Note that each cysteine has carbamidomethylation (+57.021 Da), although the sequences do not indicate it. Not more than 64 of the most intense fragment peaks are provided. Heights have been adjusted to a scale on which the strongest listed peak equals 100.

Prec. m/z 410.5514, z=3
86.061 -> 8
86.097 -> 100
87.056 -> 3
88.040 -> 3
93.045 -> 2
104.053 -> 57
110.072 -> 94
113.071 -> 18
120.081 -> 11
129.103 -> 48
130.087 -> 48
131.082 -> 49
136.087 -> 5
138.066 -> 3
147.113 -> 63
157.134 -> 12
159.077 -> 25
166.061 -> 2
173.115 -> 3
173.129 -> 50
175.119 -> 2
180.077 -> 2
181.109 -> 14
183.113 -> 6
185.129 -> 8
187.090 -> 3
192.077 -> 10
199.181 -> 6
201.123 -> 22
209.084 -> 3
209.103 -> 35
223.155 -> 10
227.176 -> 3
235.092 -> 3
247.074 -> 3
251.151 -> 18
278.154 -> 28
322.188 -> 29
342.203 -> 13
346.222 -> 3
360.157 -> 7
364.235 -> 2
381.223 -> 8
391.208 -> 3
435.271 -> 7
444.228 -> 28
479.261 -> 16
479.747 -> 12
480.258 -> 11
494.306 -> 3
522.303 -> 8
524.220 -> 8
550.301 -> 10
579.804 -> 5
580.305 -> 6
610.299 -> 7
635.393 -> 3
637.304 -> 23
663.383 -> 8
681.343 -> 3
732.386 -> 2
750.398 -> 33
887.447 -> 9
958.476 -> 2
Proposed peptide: ASLAHLLDMMK
Est. probability: 99%
Not ruled out: -
Mods: none
Chemical formula: C53H92N14O15S2
Precursor error: +1.3 ppm
Explained intensity: 84%
Bond coverage: 9 of 10
From protein: Inositol 1,4,5-trisphosphate-gated calcium channel ITPR3 (Itpr3, P70227)
Position in protein: 1340-1350
Neutral mass: 1228.632 Da
Order not shown by the fragments: D8-M9
Fragment assignments: [(86.097, "L/I immonium"), (110.072, "H immonium"), (147.113, "y1+"), (104.053, "M immonium"), (173.129, "internal SL-CO"), (131.082, "a2+"), (129.103, "y1-H2O+"), (130.087, "y1-NH3+"), (209.103, "internal AH"), (322.188, "internal LAH"), (444.228, "y7++"), (278.154, "y2+"), (159.077, "b2+"), (637.304, "y5+"), (201.123, "internal SL"), (251.151, "internal HL"), (479.261, "internal HLLD"), (181.109, "internal AH-CO"), (342.203, "internal LLD"), (479.747, "y8++"), (157.134, "internal LA-CO"), (480.258, "b5+"), (223.155, "internal HL-CO"), (887.447, "y7+"), (185.129, "internal LA"), (524.220, "y4+"), (360.157, "internal LDM"), (435.271, "internal LAHL"), (183.113, "internal SL-H2O"), (199.181, "internal LL-CO"), (580.305, "y10++ M+1"), (579.804, "y10++"), (88.040, "D immonium"), (247.074, "internal DM"), (227.176, "internal LL"), (732.386, "y6-H2O+"), (364.235, "internal HLL")]

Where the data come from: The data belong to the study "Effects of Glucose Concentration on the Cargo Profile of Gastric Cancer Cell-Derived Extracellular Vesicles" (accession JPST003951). Taxonomy: Mus musculus. The sample: strain: GAN-KP gastric cancer cells; material: extracellular vesicles from conditioned medium. The enzyme used for digestion was trypsin. Acquired on Q Exactive.